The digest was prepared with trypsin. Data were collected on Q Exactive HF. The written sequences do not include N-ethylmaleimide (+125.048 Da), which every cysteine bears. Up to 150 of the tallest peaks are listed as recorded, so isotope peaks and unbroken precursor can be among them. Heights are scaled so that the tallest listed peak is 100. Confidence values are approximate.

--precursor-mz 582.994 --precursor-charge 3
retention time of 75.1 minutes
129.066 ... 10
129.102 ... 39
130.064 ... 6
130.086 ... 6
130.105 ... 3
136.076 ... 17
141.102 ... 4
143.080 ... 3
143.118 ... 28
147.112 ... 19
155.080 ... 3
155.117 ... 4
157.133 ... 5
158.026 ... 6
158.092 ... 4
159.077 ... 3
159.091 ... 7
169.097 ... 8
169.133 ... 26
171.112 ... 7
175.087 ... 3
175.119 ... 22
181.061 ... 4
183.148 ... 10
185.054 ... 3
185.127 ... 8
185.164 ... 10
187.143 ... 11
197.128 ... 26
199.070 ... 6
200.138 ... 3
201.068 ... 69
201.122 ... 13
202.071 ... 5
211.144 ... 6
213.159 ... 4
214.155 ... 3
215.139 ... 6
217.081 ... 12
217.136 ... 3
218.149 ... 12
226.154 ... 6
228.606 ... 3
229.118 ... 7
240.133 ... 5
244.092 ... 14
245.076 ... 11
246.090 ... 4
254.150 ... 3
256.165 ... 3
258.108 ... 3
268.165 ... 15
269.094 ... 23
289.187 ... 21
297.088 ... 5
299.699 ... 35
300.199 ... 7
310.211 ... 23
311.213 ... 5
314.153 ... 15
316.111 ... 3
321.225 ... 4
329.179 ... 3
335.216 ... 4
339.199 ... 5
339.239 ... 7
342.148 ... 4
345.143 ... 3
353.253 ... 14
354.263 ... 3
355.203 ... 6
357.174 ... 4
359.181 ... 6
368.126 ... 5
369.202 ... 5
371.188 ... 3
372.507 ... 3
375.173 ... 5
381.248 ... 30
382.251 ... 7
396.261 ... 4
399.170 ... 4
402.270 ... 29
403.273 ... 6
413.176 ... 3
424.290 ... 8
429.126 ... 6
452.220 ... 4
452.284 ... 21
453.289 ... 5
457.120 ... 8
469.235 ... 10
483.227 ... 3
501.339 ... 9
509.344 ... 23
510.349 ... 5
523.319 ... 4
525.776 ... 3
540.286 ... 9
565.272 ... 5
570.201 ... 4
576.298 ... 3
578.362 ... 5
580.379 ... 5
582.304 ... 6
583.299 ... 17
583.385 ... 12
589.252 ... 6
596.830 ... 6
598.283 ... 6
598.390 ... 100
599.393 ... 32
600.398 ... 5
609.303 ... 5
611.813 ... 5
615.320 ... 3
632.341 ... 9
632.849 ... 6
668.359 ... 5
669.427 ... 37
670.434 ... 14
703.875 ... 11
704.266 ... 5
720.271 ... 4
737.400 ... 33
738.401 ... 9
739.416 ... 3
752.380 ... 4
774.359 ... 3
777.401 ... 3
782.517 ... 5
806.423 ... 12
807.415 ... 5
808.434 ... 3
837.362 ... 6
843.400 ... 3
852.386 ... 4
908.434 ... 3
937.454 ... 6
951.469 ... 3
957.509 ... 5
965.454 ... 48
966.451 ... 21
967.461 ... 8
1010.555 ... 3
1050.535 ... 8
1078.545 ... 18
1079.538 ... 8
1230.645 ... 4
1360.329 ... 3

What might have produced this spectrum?
KPIGLCCIAPVLAAK
Chance of being right: 99%

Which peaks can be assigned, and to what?
mz,ion
598.39,y6
965.45,b7
129.10,y1-H2O
669.43,y7
299.70,y6²⁺
737.40,b6
599.39,y6 M+1
381.25,int PIGL
402.27,y4
509.34,b5
310.21,int PVL
966.45,b7 M+1
289.19,y3
452.28,int PVLAA
147.11,y1
1078.55,b8
268.17,int PIG
670.43,y7 M+1
201.12,y2-NH3
218.15,y2
501.34,y5
738.40,b6 M+1
967.46,b7 M+2
300.20,y6²⁺ M+1
382.25,int PIGL M+1
339.24,b3
130.09,y1-NH3
837.36,int PIGLCC
937.45,a7
226.15,b2
403.27,y4 M+1
510.35,b5 M+1
600.40,y6 M+2
609.30,int PIGLC
782.52,y8
311.21,int PVL M+1
453.29,int PVLAA M+1
369.20,b6²⁺
321.23,b3-H2O
396.26,b4
335.22,y7²⁺
570.20,int LCC
399.17,int GLC
483.23,b7²⁺
200.14,y2-H2O
1010.56,y9
130.11,y1-H2O M+1
256.17,int LAA